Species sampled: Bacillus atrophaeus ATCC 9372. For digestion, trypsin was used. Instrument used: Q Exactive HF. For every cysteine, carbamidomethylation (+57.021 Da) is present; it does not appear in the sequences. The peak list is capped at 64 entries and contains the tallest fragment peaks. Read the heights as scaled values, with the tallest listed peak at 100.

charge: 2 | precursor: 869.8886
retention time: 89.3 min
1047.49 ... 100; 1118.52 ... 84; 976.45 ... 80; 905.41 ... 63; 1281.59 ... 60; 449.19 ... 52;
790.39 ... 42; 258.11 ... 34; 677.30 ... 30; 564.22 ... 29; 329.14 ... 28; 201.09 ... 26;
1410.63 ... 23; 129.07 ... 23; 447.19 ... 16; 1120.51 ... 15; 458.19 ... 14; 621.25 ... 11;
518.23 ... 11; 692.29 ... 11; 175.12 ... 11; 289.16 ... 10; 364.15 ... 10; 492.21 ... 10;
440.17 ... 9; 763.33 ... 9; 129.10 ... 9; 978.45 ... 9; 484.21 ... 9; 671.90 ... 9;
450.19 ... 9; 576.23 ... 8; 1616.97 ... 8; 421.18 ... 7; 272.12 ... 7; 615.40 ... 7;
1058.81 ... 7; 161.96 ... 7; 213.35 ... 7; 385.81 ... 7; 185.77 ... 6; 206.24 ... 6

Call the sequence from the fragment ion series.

Precursor m/z 869.8886 at 2+ works out to 1737.763 Da neutral mass.

y series (read from the C-terminus; start 19.018, water plus a proton):
y1 175.12: +156.10 = R
y? 289.16: +114.04 = maybe N, or G + G
y? 449.19: +160.03 = C(+57.02)
y? 564.22: +115.03 = D
y? 677.30: +113.08 = L/I
y? 790.39: +113.09 = L/I
y? 905.41: +115.02 = D
y? 976.45: +71.04 = A
y? 1047.49: +71.04 = A
y? 1118.52: +71.03 = A
y? 1281.59: +163.07 = Y
y? 1410.63: +129.04 = E
Spacing between the final y ion and MH+: 328.14 = a gap, not read here

The b series is read from the N-terminus and starts from a proton (1.007):
b? 129.07: +128.06 = possibly Q, or A + G (order not shown)
b? 258.11: +129.04 = E
b? 329.14: +71.03 = A
b? 458.19: +129.05 = E
b? 621.25: +163.06 = Y
b? 692.29: +71.04 = A
b? 763.33: +71.04 = A

These singly charged ions give only part of the sequence: <gap 128.06>EAEYAAADLLDC<gap 114.04>R. L = Leu or Ile.

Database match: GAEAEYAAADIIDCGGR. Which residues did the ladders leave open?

128.06: GA, 128.059 by calculation
114.04: GG, 114.043 by calculation
The whole peptide comes to 1737.763 Da, against 1737.763 measured.

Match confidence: confident, 99%
Labelled peaks: [(129.07, "b2"), (175.12, "y1"), (201.09, "internal-AE"), (258.11, "b3"), (272.12, "internal-AEA"), (289.16, "y3"), (329.14, "b4"), (364.15, "internal-AEY"), (440.17, "b5-H2O"), (449.19, "y4"), (458.19, "b5"), (564.22, "y5"), (621.25, "b6"), (677.30, "y6"), (692.29, "b7"), (763.33, "b8"), (790.39, "y7"), (905.41, "y8"), (976.45, "y9"), (1047.49, "y10"), (1118.52, "y11"), (1281.59, "y12"), (1410.63, "y13")]